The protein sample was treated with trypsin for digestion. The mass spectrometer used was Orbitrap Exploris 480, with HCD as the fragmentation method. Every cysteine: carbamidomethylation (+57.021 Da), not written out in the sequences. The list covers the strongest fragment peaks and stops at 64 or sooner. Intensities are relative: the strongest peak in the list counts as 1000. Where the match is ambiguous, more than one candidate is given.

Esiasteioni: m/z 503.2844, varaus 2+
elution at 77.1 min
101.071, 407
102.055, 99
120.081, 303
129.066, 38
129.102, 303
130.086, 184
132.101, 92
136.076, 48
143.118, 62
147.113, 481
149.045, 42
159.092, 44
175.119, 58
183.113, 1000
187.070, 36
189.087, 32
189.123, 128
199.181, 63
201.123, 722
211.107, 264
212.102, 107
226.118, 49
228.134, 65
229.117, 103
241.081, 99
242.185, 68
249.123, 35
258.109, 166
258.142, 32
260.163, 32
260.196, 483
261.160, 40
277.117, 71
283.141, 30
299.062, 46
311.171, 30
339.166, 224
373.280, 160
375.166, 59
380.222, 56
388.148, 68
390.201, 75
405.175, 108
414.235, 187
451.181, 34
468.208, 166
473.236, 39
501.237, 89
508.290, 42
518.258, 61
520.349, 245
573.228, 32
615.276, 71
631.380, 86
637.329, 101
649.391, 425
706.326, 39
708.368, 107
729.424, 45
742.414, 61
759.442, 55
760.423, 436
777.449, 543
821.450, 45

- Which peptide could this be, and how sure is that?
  {"EVQEFILK": 0.99}

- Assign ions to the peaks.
  201.123 a(2), 777.449 y(6), 260.196 y(2), 147.113 y(1), 760.423 y(6)-NH3, 649.391 y(5), 101.071 imm(Q), 129.102 y(1)-H2O, 120.081 imm(F), 211.107 b(2)-H2O, 520.349 y(4), 339.166 b(3)-H2O, 130.086 y(1)-NH3, 468.208 b(4)-H2O, 258.109 int. QE, 373.280 y(3), 405.175 int. QEF, 229.117 b(2), 102.055 a(1), 631.380 y(5)-H2O, 390.201 int. EFI, 615.276 b(5)-H2O, 277.117 int. EF, 242.185 y(2)-H2O, 228.134 int. VQ, 518.258 int. QEFI, 380.222 y(6)-H2O^2, 759.442 y(6)-H2O, 261.160 int. FI, 249.123 int. EF-CO
Probably mixed in: ADLAESVFR/2 at m/z 504.26, with 175.119 y(1), 187.070 b(2), 508.290 y(4), 637.329 y(5), 708.368 y(6), 821.450 y(7)